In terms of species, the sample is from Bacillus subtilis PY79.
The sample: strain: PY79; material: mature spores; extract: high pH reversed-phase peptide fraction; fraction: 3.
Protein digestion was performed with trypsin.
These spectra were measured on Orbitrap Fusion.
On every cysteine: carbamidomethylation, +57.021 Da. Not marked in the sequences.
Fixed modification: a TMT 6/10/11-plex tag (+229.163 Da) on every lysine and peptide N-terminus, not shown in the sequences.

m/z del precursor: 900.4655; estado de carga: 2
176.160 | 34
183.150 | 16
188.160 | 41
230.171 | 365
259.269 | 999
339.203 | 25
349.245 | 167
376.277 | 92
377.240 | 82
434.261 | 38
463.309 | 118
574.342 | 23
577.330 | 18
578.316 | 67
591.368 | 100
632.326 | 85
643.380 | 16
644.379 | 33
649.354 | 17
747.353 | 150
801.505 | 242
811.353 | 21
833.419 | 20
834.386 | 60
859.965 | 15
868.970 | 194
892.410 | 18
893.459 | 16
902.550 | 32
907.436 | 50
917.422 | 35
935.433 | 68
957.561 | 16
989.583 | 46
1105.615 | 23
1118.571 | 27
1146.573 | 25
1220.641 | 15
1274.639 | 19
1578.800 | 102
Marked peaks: y1 +K (376.277), y2 +S (463.309), y3 +Q (591.368), y5 +PI (801.505), y6 +T (902.550), y7 +S (989.583), b1 +F (377.240), b2 +G (434.261), b5 +M(+15.99)DD (811.353), y3-NH3 (574.342), b4-CH4SO (632.326), b5-CH4SO (747.353), b6-CH4SO (834.386), b7-CH4SO (935.433), a1 (349.245), internal-PIQ (339.203), cleaved tag (230.171)
Candidates, best first:
1. FGM(+15.99)DDSTPIQSK (very strong)
Modifications: oxidation on M3
Error: -0.7 ppm
Backbone bonds with an ion: 8 of 11
Source protein: Protein translocase subunit SecA (secA, P28366)
Location: 561-572
Precursor neutral mass: 1798.916 Da